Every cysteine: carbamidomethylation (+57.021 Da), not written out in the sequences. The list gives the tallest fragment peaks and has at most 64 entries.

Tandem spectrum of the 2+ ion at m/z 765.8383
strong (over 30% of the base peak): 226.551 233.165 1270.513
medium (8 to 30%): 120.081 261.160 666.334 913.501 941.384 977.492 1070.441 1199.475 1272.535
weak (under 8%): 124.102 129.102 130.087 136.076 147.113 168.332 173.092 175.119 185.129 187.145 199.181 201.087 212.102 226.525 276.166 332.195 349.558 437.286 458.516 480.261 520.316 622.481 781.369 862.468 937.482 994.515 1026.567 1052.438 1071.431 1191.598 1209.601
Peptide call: FIAEECDWGFTR
Probability correct: 0.99
Also possible: none
Modified residues: only the fixed ones
Chemical formula: C69H95N17O21S
Calculated mass: 1529.6609 Da
Mass error: +0.7 ppm
Intensity explained: 51%
Backbone bonds with an ion: 9 of 11
Precursor neutral mass: 1529.662 Da
Order not shown by the fragments: F1-I2, G9-F10
Peaks accounted for: 120.081 (imm(F)); 173.092 (int AE-CO); 175.119 (y1); 185.129 (int IA); 201.087 (int AE); 233.165 (a2); 261.160 (b2); 276.166 (y2); 332.195 (b3); 480.261 (y4); 666.334 (y5); 781.369 (y6); 941.384 (y7); 1052.438 (y8-H2O); 1070.441 (y8); 1199.475 (y9); 1270.513 (y10)

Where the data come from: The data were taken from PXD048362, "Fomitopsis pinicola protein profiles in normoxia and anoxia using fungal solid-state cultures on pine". Sample species: Fomitopsis pinicola. The protease here was trypsin. What were the spectra measured on? Orbitrap Exploris 480.